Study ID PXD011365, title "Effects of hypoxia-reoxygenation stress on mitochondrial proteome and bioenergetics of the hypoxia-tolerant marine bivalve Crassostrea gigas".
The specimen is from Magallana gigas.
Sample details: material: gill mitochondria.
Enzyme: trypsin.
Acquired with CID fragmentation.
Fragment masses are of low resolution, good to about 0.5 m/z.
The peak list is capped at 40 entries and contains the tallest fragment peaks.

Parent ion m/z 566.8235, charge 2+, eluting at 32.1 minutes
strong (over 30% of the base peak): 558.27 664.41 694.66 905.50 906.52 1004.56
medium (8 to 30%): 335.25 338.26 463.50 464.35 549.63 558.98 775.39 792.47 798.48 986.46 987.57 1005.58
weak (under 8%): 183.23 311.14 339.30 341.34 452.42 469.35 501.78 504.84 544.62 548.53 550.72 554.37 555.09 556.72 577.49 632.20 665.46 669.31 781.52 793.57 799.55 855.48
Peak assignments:
335.25 y3
341.34 b3
452.42 b4-NH3
469.35 b4
558.27 prec-H2O^2
577.49 y5
664.41 y6
665.46 y6 13C
669.31 b6
775.39 y7-NH3
781.52 b7-NH3
792.47 y7
793.57 y7 13C
798.48 b7
799.55 b7 13C
855.48 b8
905.50 y8
906.52 y8 13C
986.46 b9
987.57 b9 13C
1004.56 y9
1005.58 y9 13C
Best hit: KVLQSLEGMK
Confidence: 0.99
Modified residues: none
Precursor mass error: +0.2 ppm
Matched intensity: 74%
Bonds covered: 9 of 9
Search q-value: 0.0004